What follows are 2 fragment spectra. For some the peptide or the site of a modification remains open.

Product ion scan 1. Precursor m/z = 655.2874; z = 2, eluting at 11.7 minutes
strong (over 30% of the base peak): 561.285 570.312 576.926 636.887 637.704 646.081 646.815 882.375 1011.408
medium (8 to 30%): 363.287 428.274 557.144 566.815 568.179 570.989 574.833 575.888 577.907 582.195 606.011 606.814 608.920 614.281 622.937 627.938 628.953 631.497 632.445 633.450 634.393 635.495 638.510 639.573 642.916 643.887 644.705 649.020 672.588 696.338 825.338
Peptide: VAQEGEDM[Oxidation]ASTR
Match confidence: high, 90%
Theoretical neutral mass: 1308.5616 Da
Error: -1.0 ppm
Cleavages seen: 4 of 11
Observed mass: 1308.560 Da
Identified fragments:
882.375 → y8
1011.408 → y9
614.281 → b6
825.338 → y7

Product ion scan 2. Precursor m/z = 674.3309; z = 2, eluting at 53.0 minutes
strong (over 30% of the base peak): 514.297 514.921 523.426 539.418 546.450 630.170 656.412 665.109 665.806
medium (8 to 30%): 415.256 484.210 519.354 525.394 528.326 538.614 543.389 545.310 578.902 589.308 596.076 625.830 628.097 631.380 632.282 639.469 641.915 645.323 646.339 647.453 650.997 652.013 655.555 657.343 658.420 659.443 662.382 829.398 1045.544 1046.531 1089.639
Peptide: no peptide assigned
Observed mass: 1346.647 Da

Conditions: Experimental condition: run type: standard; material: synthetic tryptic peptide pool. Instrument: Orbitrap Fusion ETD (fragmentation by CID). Origin: chemical peptide synthesis.